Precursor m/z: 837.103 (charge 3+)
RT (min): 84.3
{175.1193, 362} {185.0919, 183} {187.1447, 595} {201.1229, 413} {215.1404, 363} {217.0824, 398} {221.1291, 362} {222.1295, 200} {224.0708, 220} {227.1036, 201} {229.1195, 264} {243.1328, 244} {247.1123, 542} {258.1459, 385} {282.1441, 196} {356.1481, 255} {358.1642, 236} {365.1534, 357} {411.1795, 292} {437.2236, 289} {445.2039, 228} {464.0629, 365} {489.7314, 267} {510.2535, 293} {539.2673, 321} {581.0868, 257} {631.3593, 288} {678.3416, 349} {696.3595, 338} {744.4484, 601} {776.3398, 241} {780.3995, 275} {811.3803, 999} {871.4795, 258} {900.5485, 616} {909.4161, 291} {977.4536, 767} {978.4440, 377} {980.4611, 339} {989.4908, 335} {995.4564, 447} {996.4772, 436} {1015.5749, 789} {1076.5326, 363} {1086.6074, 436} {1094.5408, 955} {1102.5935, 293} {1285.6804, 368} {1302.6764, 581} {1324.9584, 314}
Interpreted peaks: int(PS) 185.0919, int(ID-CO) 201.1229, int(LE-CO) 215.1404, int(DT) 217.0824, int(ID) 229.1195, int(LE) 243.1328, y2-H2O 258.1459, b3 411.1795, b4 510.2535, y5 631.3593, b6-H2O 678.3416, b6 696.3595, y6 744.4484, b7 811.3803, y8 900.5485, b9-H2O 977.4536, b9 995.4564, y9 1015.5749, b10-H2O 1076.5326, y10 1086.6074, b10 1094.5408, y12 1302.6764
Peptide matches:
1. LC[Carbamidomethyl]HVSVDPSVIDTADGVLELIEK (99%)
Chemical formula: C109H181N27O38S
Intensity explained: 54%
Bond coverage: 12 of 22
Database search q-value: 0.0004

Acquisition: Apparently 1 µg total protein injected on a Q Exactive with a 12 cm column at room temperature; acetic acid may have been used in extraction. The digestion used trypsin. Ion dissociation was performed by HCD.